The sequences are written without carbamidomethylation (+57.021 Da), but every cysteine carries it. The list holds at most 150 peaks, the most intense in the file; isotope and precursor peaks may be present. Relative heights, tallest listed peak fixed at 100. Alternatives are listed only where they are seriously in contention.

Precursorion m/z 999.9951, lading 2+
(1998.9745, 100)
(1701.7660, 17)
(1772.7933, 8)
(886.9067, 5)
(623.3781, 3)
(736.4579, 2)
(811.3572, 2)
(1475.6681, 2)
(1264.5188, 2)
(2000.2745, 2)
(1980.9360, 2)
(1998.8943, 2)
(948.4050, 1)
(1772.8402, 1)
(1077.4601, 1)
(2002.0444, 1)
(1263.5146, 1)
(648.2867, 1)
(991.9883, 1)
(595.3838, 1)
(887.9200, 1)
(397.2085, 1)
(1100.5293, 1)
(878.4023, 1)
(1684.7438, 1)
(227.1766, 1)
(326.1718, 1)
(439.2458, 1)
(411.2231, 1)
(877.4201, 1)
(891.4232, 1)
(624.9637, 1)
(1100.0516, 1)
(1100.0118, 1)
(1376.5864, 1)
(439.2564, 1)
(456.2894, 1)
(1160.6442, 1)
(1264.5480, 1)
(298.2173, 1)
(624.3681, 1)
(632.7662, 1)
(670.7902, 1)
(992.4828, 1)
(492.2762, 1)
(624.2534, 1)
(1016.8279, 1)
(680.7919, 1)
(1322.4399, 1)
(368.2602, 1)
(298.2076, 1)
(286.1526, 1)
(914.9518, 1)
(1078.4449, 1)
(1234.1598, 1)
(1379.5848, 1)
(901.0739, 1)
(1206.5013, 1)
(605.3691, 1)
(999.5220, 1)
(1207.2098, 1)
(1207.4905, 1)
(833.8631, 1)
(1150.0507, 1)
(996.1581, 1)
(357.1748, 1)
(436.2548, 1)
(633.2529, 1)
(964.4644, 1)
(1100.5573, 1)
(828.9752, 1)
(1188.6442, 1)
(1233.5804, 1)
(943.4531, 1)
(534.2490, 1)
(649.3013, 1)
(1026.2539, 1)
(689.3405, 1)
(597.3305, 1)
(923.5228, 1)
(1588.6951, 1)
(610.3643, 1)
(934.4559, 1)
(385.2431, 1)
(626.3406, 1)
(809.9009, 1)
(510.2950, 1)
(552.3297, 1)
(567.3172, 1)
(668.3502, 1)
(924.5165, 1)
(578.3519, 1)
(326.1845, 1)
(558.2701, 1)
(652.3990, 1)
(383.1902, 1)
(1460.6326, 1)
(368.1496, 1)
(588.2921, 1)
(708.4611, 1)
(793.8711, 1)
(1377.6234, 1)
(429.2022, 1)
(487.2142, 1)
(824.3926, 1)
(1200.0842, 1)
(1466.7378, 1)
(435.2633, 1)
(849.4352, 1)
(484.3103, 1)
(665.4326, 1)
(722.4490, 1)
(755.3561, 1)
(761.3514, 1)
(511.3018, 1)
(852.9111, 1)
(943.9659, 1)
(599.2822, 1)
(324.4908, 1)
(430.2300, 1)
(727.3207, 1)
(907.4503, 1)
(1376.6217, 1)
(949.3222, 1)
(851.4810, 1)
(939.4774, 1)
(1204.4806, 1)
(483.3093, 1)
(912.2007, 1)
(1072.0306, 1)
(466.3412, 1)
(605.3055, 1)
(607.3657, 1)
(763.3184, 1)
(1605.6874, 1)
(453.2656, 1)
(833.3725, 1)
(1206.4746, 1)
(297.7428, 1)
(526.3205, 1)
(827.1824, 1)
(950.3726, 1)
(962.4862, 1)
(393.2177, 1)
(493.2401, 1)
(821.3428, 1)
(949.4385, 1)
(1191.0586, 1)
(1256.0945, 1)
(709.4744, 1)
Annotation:
- 534.2490: y4
- 648.2867: y5
- 811.3572: y6
- 948.4050: y7
- 1077.4601: y8
- 1206.5013: y9
- 1263.5146: y10
- 1376.5864: y11
- 1475.6681: y12
- 1701.7660: y14
- 1772.7933: y15
- 886.9067: y15 2+
- 943.4531: y16 2+
- 227.1766: b2
- 298.2076: b3
- 623.3781: b6
- 736.4579: b7
- 1188.6442: b11
- 286.1526: y2-NH3
- 1684.7438: y14-NH3
- 878.4023: y15-NH3 2+
- 934.4559: y16-H2O 2+
- 605.3691: b6-H2O
- 595.3838: a6
- 708.4611: a7
- 1998.9745: precursor
- 326.1718: PEV internal
- 397.2085: APEV internal
- 411.2231: LAPE internal
- 439.2564: PEVI internal
Leading candidate: ILAPEVIGEEHYNCAQR
Reliability: very high
Formula: C86H135N25O28S; Calculated monoisotopic mass: 1997.9629 Da; Error: +6.4 ppm; Explained intensity: 78%; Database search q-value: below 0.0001; From protein: ATP synthase subunit beta (atpD, A0A3M7TGU0); Organism: Chryseobacterium nematophagum; Order not fixed by the main ion series: P4-E5, C14-R17

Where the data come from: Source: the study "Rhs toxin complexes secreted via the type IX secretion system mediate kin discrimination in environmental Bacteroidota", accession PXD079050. This one is from Chryseobacterium nematophagum. Recorded for this sample: material: culture supernatant (secreted proteins); time: overnight culture; extract: TCA precipitation. The digesting enzyme was trypsin. Data acquired on timsTOF HT.